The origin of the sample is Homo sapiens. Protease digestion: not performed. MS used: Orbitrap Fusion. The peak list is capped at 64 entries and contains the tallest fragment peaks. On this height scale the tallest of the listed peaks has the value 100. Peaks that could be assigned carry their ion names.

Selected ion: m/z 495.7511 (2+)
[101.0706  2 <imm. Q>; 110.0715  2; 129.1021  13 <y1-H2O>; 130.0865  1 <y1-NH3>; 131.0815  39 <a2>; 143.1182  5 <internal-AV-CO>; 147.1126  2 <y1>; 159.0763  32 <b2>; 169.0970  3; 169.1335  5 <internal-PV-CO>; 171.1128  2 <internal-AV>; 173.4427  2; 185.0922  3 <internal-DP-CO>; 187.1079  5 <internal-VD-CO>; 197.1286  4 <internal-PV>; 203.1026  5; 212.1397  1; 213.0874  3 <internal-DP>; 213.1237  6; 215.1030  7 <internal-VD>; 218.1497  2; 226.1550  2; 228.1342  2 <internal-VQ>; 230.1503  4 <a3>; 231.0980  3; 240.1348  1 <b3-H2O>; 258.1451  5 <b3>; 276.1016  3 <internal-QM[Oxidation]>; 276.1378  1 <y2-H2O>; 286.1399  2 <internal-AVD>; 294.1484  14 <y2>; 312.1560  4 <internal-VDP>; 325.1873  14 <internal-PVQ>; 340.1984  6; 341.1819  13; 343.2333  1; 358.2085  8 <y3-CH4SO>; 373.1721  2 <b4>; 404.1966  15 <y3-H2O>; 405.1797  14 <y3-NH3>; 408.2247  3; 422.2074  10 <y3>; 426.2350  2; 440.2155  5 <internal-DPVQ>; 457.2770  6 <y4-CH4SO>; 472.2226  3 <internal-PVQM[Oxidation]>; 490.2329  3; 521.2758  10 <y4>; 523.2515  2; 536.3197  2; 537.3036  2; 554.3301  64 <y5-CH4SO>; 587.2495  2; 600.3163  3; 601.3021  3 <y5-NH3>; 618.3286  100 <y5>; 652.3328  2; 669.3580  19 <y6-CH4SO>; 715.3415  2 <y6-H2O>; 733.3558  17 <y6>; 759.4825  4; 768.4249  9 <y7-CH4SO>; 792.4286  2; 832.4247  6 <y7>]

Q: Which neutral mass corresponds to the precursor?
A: The neutral mass is 989.488 Da, from (m/z − 1.00728) × 2.

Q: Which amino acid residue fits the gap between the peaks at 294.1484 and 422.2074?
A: A residue mass of 128.0586, that of glutamine (Q), matches the observed gap of 128.0590.

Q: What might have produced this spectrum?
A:
* SAVDPVQM[Oxidation]K [firm]

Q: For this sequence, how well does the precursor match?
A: Error +2.5 ppm vs. calculated m/z 495.7499.

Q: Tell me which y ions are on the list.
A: y1, y2, y3, y4, y5, y6 and y7.